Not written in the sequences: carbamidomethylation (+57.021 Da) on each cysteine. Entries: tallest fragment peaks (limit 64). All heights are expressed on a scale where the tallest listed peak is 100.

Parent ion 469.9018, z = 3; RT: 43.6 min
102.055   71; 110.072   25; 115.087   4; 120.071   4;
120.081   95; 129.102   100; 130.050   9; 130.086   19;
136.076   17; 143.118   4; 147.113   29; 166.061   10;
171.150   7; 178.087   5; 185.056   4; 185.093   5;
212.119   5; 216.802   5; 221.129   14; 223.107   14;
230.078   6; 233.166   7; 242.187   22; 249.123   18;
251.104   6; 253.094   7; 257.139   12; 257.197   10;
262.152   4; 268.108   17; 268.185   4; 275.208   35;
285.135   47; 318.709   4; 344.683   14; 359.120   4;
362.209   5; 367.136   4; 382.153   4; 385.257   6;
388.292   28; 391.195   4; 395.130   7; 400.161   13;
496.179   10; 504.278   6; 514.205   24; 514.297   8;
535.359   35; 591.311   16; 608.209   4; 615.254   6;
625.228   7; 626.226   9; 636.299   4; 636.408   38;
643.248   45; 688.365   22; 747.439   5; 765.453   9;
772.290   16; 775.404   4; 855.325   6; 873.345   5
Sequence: FHDNEETFLKK
Confidence: 0.99
Lower-ranked matches: none close
Modifications: none | Formula: C64H94N16O20 | Calculated monoisotopic mass: 1406.6830 Da | Backbone bonds with an ion: 9 of 10 | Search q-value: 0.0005 | Protein: Albumin (ALB, P02768) | Location: 151-161 | Organism: Homo sapiens | Stretches of unproven order: F1-H2
Matched peaks: 147.113 y1; 275.208 y2; 388.292 y3; 535.359 y4; 268.185 y4^2; 636.408 y5; 318.709 y5^2; 765.453 y6; 285.135 b2; 400.161 b3; 514.205 b4; 643.248 b5; 772.290 b6; 873.345 b7; 129.102 y1-H2O; 130.086 y1-NH3; 257.197 y2-H2O; 747.439 y6-H2O; 382.153 b3-H2O; 626.226 b5-NH3; 855.325 b7-H2O; 257.139 a2; 615.254 a5; 221.129 int(TF-CO); 230.078 int(DN); 242.187 int(LK); 249.123 int(TF); 253.094 int(HD); 359.120 int(DNE); 362.209 int(TFL); 367.136 int(HDN); 496.179 int(HDNE); 102.055 imm E; 110.072 imm H; 120.081 imm F

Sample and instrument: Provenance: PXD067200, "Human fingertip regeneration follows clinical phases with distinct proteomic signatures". Sample species: Homo sapiens. Human fingertip amputations were treated with a silicone finger cap with a reservoir from which wound fluid was collected at regular intervals during regeneration. Wound fluid proteomes were profiled by gel-based LC-MS/MS to characterize four clinically defined regeneration phases (coagulation, hypergranulation, proliferation, epithelialization). Each wound fluid sample was separated on a gel and cut into several regions that were measured separately. Conditions of this sample: material: wound fluid; clinical group: fingertip amputation wound; treatment: silicone finger cap. The sample was digested using trypsin. Recorded on Q Exactive HF.